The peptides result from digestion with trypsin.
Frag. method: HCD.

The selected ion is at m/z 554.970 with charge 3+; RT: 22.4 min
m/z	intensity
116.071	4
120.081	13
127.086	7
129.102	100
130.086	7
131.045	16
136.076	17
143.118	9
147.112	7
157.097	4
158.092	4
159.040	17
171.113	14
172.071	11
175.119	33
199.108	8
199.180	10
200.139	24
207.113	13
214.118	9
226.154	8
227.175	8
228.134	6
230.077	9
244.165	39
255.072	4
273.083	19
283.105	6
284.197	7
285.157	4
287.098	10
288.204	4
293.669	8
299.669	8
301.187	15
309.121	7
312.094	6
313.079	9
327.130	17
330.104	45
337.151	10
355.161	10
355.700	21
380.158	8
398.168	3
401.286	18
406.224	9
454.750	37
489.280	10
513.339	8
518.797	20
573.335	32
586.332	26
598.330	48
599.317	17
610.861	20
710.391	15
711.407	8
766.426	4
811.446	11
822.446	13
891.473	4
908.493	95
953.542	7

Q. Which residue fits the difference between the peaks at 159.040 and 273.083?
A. The two peaks differ by 114.043; this matches asparagine (N), residue mass 114.043.

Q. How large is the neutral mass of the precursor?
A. The expression (m/z − 1.00728) × 3 evaluates to 1661.888 Da.

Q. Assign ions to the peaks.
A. 175.12 = y1 +R, 288.20 = y2 +I, 401.29 = y3 +I, 573.34 = y5 +GD, 710.39 = y6 +H, 355.70 = y6^2, 811.45 = y7 +T, 406.22 = y7^2, 908.49 = y8 +P, 454.75 = y8^2, 518.80 = y9^2 +K, 610.86 = y11^2 +LA, 159.04 = b1 +(carb)-D, 273.08 = b2 +N, 330.10 = b3 +G, 158.09 = y1-17, 891.47 = y8-17, 255.07 = b2-18, 312.09 = b3-18, 313.08 = b3-17, 131.05 = a1, 143.12 = GL-28 internal, 171.11 = GL internal, 172.07 = NG internal, 199.11 = PT internal, 199.18 = LL-28 internal, 200.14 = AK internal, 226.15 = KP internal, 227.18 = LL internal, 284.20 = GLL internal, 285.16 = NGL internal

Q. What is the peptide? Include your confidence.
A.
  (carb)-DNGLLAKPTHGDIIR [confident]

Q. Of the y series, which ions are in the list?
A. y1, y2, y3, y5, y6, y7, y8, y9 and y11.